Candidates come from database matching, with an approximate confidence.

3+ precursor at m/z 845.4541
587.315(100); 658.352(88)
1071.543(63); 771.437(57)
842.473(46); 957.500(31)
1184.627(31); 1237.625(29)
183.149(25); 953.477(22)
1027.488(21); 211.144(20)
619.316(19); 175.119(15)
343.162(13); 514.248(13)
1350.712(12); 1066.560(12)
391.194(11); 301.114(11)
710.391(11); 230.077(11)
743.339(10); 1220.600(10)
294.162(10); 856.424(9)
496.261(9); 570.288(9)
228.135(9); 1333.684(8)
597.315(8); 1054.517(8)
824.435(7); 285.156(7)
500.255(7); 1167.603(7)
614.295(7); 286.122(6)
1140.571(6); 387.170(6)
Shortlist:
1. PLPGMTLNELNGLLNDALAPVSER - 90%
Modifications: none
Formula: C110H184N30O36S
Mass error: +7.7 ppm
Cleavages seen: 16 of 23
Precursor neutral mass: 2533.340 Da
Order not shown by the fragments: P1-L2, P3-M5, T6-L7, N11-G12, P20-V21, S22-E23
Explained peaks: 175.119 y(1) +R, 391.194 y(3) +SE, 587.315 y(5) +PV, 294.162 y(5)++, 658.352 y(6) +A, 771.437 y(7) +L, 842.473 y(8) +A, 957.500 y(9) +D, 1071.543 y(10) +N, 1184.627 y(11) +L, 211.144 b(2) +PL, 496.261 b(5) +PGM, 710.391 b(7) +TL, 824.435 b(8) +N, 953.477 b(9) +E, 1066.560 b(10) +L, 1237.625 b(12) +NG, 1350.712 b(13) +L, 570.288 y(5)-NH3, 285.156 y(5)-H2O++, 1054.517 y(10)-NH3, 1167.603 y(11)-NH3, 1220.600 b(12)-NH3, 1333.684 b(13)-NH3, 183.149 a(2), 228.135 int LN, 230.077 int ND, 286.122 int PGM, 301.114 int NDA, 343.162 int LND, 387.170 int PGMT, 500.255 int PGMTL, 614.295 int PGMTLN

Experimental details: The sample was digested using trypsin. The fragments were produced by HCD.